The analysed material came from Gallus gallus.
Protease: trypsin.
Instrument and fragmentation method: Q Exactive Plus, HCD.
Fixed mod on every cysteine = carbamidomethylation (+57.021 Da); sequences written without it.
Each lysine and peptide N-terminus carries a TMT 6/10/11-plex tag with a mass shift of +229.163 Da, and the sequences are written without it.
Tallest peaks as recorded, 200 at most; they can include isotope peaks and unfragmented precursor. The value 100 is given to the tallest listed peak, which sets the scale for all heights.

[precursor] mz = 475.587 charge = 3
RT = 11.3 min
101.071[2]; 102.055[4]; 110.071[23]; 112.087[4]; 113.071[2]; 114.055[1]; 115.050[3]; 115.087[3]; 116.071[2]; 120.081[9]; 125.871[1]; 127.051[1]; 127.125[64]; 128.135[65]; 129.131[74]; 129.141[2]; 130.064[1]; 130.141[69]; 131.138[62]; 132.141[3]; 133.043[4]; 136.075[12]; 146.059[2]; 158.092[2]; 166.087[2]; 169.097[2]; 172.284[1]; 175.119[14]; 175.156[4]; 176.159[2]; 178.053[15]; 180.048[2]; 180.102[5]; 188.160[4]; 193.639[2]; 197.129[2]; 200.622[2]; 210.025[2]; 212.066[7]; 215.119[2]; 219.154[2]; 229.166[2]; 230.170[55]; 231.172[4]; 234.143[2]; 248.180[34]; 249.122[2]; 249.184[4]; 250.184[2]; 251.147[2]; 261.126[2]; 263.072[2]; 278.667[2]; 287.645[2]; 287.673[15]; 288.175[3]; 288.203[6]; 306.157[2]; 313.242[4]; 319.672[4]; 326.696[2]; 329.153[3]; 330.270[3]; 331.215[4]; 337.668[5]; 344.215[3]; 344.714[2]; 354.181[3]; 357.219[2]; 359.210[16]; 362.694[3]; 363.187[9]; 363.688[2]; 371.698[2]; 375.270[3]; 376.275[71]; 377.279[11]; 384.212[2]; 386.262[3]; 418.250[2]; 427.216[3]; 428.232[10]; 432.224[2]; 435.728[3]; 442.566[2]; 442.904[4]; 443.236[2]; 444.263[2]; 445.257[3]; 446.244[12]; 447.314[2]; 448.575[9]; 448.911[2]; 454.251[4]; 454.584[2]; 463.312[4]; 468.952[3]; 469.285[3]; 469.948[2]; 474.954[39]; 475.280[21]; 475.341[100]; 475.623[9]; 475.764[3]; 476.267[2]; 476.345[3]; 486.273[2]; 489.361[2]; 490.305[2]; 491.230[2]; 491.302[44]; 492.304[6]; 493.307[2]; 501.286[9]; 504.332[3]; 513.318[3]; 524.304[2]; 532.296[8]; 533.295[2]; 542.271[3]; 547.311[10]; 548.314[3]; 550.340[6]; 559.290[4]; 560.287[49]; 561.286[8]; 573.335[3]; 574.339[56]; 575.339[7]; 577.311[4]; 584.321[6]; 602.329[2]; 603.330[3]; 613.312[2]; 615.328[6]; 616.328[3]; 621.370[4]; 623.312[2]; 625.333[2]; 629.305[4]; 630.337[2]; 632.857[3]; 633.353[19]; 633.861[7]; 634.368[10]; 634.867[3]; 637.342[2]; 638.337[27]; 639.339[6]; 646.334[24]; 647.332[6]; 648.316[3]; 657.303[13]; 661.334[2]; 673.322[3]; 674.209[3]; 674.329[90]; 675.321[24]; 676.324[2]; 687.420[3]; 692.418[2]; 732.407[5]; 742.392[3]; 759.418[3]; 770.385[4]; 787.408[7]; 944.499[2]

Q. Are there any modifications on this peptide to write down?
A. Yes. Reportable: oxidation on M6.

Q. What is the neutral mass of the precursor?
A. 1423.739 Da. Working: subtract the proton mass 1.00728 from the m/z, then multiply by 3.

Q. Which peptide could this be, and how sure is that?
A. ESNNIM[+15.9949]DK, confident

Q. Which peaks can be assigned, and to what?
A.
674.329 → b4
129.131 → tag reporter
376.275 → y1
130.141 → tag reporter
128.135 → tag reporter
127.125 → tag reporter
131.138 → tag reporter
574.339 → y3-CH4SO
230.170 → whole tag
560.287 → b3
491.302 → y2
638.337 → y3
646.334 → a4
359.210 → b1
287.673 → y3-CH4SO^2
657.303 → b4-NH3
446.244 → b2
377.279 → y1+i
428.232 → b2-H2O
561.286 → b3+i
532.296 → a3
787.408 → b5
575.339 → y3-CH4SO+i
639.339 → y3+i
647.332 → a4+i
492.304 → y2+i
454.251 → precursor-CH4SO^3
102.055 → E immonium
319.672 → y3^2
331.215 → a1
231.172 → whole tag+i
770.385 → b5-NH3
288.175 → y3-CH4SO^2+i
759.418 → a5
542.271 → b3-H2O
132.141 → tag reporter+i
687.420 → y4-CH4SO
533.295 → a3+i
418.250 → a2
129.141 → tag reporter
493.307 → y2+2i
454.584 → precursor-CH4SO^3+i

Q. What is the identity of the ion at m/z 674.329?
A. The peak at m/z 674.329 is assigned to b4, which represents the first 4 residues (ESNN), charge 1+.